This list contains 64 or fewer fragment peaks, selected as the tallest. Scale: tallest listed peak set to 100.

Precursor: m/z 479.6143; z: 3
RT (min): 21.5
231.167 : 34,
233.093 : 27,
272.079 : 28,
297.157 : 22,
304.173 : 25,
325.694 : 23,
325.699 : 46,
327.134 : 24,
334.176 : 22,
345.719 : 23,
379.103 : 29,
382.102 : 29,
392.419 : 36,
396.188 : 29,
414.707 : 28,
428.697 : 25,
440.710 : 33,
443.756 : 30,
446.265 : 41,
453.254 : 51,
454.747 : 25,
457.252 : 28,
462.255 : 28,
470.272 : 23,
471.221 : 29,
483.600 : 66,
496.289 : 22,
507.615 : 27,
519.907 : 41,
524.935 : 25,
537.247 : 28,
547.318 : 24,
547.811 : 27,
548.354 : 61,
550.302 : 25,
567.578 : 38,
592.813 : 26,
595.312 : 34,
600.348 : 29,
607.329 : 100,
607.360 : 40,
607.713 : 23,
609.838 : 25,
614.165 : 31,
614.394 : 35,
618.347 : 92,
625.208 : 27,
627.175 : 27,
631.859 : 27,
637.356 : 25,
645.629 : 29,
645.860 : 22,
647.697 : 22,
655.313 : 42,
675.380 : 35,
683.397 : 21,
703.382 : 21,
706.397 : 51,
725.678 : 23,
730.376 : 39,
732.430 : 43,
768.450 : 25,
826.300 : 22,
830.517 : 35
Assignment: AELRHVLATLGEK 99%
Modified residues: none | Molecular formula: C63H109N19O19 | Monoisotopic mass: 1435.8147 Da | Precursor mass error: +4.4 ppm | Cleavages seen: 8 of 12 | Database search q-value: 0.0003 | Observed mass: 1435.821 Da | Order not fixed by the main ion series: E2-R4, L10-E12
Peaks accounted for:
b5++: 304.173
y4: 446.265
b4-NH3: 453.254
b4: 470.272
b9++: 496.289
y5: 547.318
b5: 607.329
y6: 618.347
b12-NH3++: 637.356
b12++: 645.860
y12++: 683.397
b6: 706.397

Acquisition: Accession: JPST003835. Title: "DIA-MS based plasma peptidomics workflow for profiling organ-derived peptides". The analysed material came from Mus musculus. Conditions of this sample: material: muscle; extract: endogenous peptide extract. Digestion enzyme: none used. The spectra were recorded on timsTOF HT.